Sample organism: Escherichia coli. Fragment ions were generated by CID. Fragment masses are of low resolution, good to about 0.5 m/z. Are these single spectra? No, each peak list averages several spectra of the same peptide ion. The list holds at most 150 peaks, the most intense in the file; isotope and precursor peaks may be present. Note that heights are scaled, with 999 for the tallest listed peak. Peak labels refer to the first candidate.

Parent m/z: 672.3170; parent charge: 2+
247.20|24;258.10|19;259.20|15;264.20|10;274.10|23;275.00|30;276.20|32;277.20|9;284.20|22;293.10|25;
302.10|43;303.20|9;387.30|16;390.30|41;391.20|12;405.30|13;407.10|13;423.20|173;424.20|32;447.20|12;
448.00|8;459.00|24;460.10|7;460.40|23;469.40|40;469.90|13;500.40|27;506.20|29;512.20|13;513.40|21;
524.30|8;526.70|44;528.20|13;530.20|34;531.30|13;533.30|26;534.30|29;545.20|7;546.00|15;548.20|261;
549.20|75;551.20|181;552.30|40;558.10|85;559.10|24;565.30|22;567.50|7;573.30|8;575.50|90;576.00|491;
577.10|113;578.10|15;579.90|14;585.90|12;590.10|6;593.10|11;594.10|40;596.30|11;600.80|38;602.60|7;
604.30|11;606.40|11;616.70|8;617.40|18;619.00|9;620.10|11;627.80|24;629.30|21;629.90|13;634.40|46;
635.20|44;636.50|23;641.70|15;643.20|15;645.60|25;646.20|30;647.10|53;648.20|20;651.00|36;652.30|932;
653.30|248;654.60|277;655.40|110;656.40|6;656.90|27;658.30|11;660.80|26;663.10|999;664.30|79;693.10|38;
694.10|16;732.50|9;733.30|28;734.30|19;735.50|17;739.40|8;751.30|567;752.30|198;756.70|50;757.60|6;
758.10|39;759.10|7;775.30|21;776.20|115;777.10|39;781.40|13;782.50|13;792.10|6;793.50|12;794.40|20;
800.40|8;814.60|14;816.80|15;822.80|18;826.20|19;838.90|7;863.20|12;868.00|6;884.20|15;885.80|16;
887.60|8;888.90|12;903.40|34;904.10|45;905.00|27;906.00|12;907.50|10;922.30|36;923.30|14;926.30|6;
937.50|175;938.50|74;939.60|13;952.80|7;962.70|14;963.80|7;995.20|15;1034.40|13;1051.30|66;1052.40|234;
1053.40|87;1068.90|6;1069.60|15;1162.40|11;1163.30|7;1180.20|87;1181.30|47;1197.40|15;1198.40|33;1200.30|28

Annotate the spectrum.
274.10 -> b2-18, 275.00 -> b2-17, 276.20 -> y2, 423.20 -> y3, 424.20 -> y3 M+1, 526.70 -> y8^2+, 533.30 -> y4-18, 534.30 -> y4-17, 551.20 -> y4, 552.30 -> y4 M+1, 652.30 -> y5, 653.30 -> y5 M+1, 663.10 -> precursor-18^2+, 733.30 -> y6-18, 751.30 -> y6, 752.30 -> y6 M+1, 775.30 -> b6-18, 776.20 -> b6-17, 777.10 -> b6-17 M+1, 903.40 -> b7-18, 937.50 -> y7, 938.50 -> y7 M+1, 1052.40 -> y8, 1053.40 -> y8 M+1

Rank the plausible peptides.
QYDWVTQFEK [confident]

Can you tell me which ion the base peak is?
The signal at m/z 663.10 is annotated precursor-18^2+: the whole peptide after loss of water.